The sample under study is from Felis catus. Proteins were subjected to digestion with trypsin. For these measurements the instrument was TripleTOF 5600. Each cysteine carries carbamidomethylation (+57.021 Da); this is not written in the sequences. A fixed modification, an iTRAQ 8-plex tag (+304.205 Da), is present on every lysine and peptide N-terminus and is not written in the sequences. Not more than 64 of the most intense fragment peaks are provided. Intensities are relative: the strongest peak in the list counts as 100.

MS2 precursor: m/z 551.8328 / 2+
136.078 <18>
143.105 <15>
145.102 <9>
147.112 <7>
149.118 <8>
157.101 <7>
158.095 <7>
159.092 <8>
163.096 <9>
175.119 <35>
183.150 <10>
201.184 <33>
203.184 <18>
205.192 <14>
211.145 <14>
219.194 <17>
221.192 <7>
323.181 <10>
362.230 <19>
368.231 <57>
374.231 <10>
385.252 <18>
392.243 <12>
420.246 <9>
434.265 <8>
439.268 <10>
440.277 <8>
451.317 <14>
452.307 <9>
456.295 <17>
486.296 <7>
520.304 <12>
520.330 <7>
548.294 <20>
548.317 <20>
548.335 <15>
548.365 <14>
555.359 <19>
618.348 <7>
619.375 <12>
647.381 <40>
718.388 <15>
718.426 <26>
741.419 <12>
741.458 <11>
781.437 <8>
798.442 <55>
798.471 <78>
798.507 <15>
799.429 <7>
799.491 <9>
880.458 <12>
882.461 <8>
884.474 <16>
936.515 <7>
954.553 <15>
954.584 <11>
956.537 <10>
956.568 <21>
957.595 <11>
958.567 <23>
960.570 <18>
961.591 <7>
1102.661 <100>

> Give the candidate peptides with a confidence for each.
GWVAPIR (prob. 95%)

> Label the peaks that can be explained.
175.119: y1 | 385.252: y3 | 456.295: y4 | 555.359: y5 | 362.230: b1 | 548.317: b2 | 647.381: b3 | 718.426: b4 | 158.095: y1-NH3 | 368.231: y3-NH3 | 439.268: y4-NH3 | 1102.661: p | 159.092: Imm-W